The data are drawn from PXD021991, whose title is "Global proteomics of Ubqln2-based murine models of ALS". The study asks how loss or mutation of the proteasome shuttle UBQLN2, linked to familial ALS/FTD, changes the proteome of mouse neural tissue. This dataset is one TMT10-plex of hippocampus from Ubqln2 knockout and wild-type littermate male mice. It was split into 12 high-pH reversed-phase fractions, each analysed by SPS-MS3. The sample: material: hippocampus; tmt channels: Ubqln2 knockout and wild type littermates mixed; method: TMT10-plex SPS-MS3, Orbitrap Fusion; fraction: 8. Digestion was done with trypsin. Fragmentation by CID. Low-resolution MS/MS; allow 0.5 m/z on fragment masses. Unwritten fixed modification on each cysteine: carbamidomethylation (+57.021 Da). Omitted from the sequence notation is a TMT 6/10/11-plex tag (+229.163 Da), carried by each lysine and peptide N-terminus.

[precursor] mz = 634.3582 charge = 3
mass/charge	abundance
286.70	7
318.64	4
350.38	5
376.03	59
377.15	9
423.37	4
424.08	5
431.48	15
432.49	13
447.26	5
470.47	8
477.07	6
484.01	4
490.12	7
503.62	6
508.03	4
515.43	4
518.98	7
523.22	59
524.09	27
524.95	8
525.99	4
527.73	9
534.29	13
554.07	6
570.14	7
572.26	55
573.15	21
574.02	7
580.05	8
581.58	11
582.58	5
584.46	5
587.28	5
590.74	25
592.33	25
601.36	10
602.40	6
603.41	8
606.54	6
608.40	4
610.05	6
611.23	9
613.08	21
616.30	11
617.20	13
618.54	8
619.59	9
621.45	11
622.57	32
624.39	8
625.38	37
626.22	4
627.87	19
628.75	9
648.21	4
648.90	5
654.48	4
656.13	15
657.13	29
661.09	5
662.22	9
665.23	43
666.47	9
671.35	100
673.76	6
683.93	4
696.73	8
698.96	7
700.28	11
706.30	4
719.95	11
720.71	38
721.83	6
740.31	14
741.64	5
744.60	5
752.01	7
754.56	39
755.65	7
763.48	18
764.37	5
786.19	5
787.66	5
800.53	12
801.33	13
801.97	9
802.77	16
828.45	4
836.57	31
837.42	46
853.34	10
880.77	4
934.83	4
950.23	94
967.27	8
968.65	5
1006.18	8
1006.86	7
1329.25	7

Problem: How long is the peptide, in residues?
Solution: 14 amino acid residues.

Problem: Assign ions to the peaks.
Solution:
376.03: y1 +K
572.26: y3 +PV
700.28: y4 +Q
581.58: y8(2+)
611.23: b5
740.31: b6 +E
853.34: b7 +L
527.73: b9(2+) +NS
601.36: b10(2+) +M[Oxidation]
665.23: b11(2+) +Q
763.48: b13(2+) +PV
592.33: b10-H2O(2+)
754.56: b13-H2O(2+)
377.15: y1 13C
573.15: y3 13C

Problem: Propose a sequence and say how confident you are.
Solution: {"GPAGVELNSM[Oxidation]QPVK": "99%"}

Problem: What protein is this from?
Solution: Solute carrier family 2, facilitated glucose transporter member 3 (Slc2a3, P32037, Mus musculus), residues 474 to 487.

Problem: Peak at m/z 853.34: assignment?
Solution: The peak at m/z 853.34 is assigned to b7, which represents the first 7 residues (GPAGVEL), charge 1+.